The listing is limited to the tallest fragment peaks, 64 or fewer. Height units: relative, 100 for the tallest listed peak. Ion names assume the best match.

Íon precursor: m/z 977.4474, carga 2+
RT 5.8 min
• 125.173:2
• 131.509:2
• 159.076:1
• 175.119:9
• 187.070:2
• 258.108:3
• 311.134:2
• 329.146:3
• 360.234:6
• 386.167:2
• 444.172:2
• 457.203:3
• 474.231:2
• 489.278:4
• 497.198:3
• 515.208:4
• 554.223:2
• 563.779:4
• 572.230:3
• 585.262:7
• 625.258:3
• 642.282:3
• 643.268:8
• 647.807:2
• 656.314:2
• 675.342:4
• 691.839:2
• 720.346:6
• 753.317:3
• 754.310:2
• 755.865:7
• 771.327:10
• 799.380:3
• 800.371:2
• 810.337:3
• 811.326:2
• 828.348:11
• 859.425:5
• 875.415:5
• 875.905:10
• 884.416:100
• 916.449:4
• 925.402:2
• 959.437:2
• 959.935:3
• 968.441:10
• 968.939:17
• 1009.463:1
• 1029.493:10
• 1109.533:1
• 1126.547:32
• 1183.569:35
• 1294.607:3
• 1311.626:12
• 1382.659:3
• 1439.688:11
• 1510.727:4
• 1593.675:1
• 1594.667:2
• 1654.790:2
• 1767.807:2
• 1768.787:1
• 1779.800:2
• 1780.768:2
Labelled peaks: 884.416: y19++; 1183.569: y12+; 1126.547: y11+; 968.939: precursor-NH3++; 1311.626: y13+; 828.348: b10+; 1439.688: y15+; 968.441: precursor-H2O++; 875.905: y19-NH3++; 1029.493: y10+; 771.327: b9+; 175.119: y1+; 643.268: b8+; 755.865: y16++; 720.346: y15++; 360.234: y3+; 859.425: y8+; 875.415: y19-H2O++; 515.208: b6+; 1510.727: y16+; 916.449: y9+; 563.779: y11++; 489.278: y4+; 675.342: y6+; 1382.659: y14+; 799.380: y17++; 457.203: P(+15.99)GSAGA internal; 625.258: b8-H2O+; 1294.607: y13-NH3+; 497.198: b6-H2O+; 258.108: P(+15.99)GS internal; 753.317: b9-H2O+; 810.337: b10-H2O+; 329.146: P(+15.99)GSA internal; 572.230: b7+; 1594.667: b18+; 925.402: b11+; 444.172: b5+; 647.807: y13-NH3++; 691.839: y14++; 811.326: b10-NH3+; 386.167: P(+15.99)GSAG internal; 1654.790: y18+; 187.070: b2+; 554.223: b7-H2O+; 656.314: y13++; 1767.807: y19+; 1109.533: y11-NH3+; 159.076: a2+
Call: GEP(+15.99)GSAGAQGPP(+15.99)GPSGEEGKR (90%)
Modified residues: oxidation on P3 and oxidation on P12
Elemental formula: C78H124N26O33
Theoretical neutral mass: 1952.8824 Da
Explained intensity: 92%
Bond coverage: 16 of 20
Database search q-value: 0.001
Source protein: Collagen alpha-2(I) chain (Col1a2, P02466)
Location: 367-387
Protein's organism: Rattus norvegicus
Neutral mass: 1952.880 Da
Order not fixed by the main ion series: G1-E2, P14-S15, G16-E17, G19-K20

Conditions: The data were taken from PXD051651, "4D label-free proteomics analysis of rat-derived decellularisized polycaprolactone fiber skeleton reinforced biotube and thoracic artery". The sample comes from Rattus norvegicus. Sample details: material: decellularized polycaprolactone fiber reinforced biotube. The digestion used trypsin. Peptides were fragmented with HCD and the spectra were recorded on Orbitrap Fusion.